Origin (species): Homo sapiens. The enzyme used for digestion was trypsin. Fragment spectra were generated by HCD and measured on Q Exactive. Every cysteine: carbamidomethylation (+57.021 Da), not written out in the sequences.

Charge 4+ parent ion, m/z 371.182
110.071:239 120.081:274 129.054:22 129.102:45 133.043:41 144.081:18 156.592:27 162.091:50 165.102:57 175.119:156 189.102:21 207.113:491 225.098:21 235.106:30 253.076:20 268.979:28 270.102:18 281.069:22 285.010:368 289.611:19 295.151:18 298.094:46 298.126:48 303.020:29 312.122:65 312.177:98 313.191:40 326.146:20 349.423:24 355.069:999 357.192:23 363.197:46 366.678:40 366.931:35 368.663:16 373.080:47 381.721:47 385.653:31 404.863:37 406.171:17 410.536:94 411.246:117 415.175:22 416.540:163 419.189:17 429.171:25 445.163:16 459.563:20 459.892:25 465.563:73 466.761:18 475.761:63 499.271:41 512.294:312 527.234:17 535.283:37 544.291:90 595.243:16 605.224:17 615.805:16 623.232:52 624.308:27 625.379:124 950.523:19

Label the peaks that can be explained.
175.119 y1+
312.177 y2+
156.592 y2++
411.246 y3+
512.294 y4+
625.379 y5+
313.191 y5++
381.721 y6++
950.523 y8+
475.761 y8++
544.291 y9++
363.197 y9+++
624.308 y10++
416.540 y10+++
465.563 y11+++
349.423 y11++++
235.106 b2+
429.171 b7++
295.151 y2-NH3+
466.761 y8-H2O++
535.283 y9-H2O++
527.234 b9-H2O++
207.113 a2+
366.678 parent-H2O++++
225.098 internal HS
270.102 internal CH-CO
298.094 internal CH
326.146 internal HST
445.163 internal FCH
110.071 H immonium
120.081 F immonium
133.043 C(cam) immonium
366.931 parent-H2O++++ isotope

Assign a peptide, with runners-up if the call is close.
SFCHSTHLTVHR, probability 99%